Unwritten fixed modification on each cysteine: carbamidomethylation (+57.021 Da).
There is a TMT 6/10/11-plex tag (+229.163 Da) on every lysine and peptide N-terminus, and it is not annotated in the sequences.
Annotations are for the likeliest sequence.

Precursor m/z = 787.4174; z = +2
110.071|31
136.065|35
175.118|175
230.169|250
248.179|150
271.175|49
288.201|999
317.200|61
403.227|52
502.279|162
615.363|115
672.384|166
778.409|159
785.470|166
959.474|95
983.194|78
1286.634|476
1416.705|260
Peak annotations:
175.118,y1
230.169,whole tag
271.175,y2-NH3
288.201,y2
317.200,b1
403.227,y3
502.279,b3
615.363,b4
672.384,b5
778.409,p-H2O 2+
785.470,b6
959.474,y8
1286.634,b10
Suggested sequence: SGQLGIQEEDLR (0.99)
Modifications: only the fixed ones
Molecular formula: C63[13C]4H113N18[15N]O24
Precursor error: -6.9 ppm
Bonds covered: 8 of 11
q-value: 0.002
Protein: Secretogranin-2 (SCG2, P13521)
Taxon: Homo sapiens

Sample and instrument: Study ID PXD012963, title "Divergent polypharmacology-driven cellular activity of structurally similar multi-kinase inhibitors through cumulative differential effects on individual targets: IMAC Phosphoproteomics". Species of origin: Homo sapiens. The sample: strain: NCI-H1155; material: cells; health: lung cancer cell line; dose: 1 µM; time: 3 h; extract: IMAC phosphopeptide enrichment; tmt channels: DMSO vehicle, foretinib, cabozantinib (duplicates each). Protease for the digest: trypsin. MS used: Q Exactive.